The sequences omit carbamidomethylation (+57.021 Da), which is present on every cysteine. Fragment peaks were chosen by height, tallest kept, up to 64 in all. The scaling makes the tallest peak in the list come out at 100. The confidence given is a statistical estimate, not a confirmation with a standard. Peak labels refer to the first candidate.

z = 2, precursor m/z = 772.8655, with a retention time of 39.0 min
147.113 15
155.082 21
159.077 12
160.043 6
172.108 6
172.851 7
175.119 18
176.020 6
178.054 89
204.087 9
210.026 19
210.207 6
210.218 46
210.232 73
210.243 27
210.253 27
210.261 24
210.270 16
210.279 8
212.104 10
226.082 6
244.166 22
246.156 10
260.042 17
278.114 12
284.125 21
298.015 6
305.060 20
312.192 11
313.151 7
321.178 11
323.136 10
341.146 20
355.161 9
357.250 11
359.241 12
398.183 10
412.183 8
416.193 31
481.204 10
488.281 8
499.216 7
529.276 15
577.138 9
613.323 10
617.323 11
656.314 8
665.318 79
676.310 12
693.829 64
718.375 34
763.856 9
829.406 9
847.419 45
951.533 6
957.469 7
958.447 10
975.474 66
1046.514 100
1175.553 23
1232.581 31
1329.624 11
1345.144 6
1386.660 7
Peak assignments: 175.119 (y1 +R); 246.156 (y2 +A); 359.241 (y3 +L); 488.281 (y4 +E); 617.323 (y5 +E); 718.375 (y6 +T); 847.419 (y7 +E); 975.474 (y8 +Q); 1046.514 (y9 +A); 1175.553 (y10 +E); 1232.581 (y11 +G); 1329.624 (y12 +P); 665.318 (y12^2+); 1386.660 (y13 +G); 693.829 (y13^2+); 159.077 (b2 +SA); 313.151 (b4 +GP); 499.216 (b6 +GE); 829.406 (y7-H2O); 957.469 (y8-H2O); 958.447 (y8-NH3); 656.314 (y12-H2O^2+); 481.204 (b6-H2O); 763.856 (p-H2O^2+); 155.082 (int. GP); 212.104 (int. GPG); 284.125 (int. PGE); 341.146 (int. GPGE); 355.161 (int. PGEA)
Candidate: SAGPGEAQETEELAR 0.99
Modifications: none | Formula: C62H101N19O27 | Monoisotopic mass: 1543.7114 Da | Precursor error: +3.2 ppm | Share of listed intensity explained: 52% | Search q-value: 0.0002 | Protein's organism: Mus musculus | Measured neutral mass: 1543.716 Da

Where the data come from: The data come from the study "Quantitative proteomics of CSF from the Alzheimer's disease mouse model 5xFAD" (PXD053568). The sample was sourced from Mus musculus. The protein sample was treated with trypsin for digestion. Acquired on Q Exactive HF with HCD.